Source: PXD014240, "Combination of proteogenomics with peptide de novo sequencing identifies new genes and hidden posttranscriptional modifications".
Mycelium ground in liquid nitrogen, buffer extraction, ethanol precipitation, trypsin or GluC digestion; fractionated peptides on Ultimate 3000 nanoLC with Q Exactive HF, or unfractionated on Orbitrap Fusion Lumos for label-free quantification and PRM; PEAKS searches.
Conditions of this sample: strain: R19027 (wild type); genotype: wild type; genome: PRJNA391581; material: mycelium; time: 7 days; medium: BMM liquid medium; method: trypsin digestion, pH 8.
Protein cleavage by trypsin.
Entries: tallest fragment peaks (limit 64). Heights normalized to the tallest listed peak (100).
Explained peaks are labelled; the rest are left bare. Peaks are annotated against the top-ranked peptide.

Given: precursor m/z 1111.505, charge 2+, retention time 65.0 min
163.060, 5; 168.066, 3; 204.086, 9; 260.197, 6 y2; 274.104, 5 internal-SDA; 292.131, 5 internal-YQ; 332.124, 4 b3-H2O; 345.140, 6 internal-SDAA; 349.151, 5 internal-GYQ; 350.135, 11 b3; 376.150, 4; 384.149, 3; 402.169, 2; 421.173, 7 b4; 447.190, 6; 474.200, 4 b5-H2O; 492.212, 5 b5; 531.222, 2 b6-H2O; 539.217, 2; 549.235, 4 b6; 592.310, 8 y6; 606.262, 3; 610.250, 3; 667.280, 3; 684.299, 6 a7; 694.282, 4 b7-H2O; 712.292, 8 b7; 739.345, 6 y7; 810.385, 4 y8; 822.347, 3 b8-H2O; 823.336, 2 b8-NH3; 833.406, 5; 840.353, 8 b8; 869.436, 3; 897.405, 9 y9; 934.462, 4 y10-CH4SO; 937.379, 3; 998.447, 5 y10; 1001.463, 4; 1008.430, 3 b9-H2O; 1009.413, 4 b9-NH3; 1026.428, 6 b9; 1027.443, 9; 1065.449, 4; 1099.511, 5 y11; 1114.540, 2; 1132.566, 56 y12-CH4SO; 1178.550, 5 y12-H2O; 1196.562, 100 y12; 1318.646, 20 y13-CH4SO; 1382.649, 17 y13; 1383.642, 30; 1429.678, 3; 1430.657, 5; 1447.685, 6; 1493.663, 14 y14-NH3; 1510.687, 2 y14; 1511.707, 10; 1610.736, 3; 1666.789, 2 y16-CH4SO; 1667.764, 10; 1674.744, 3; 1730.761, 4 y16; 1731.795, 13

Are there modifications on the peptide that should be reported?
Reportable modification: yes; oxidation on M15.

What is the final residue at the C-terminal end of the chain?
L/I = leucine or isoleucine.

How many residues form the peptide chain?
Peptide length = 21 residues.

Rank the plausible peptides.
FSDAAGYQWPTTSAM(+15.99)GSGMKL, very high

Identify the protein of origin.
Glucose-6-phosphate 1-dehydrogenase (SMACR_04606, A0A8S8ZYY3), residues 486 to 506.

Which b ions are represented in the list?
b3, b4, b5, b6, b7, b8 and b9.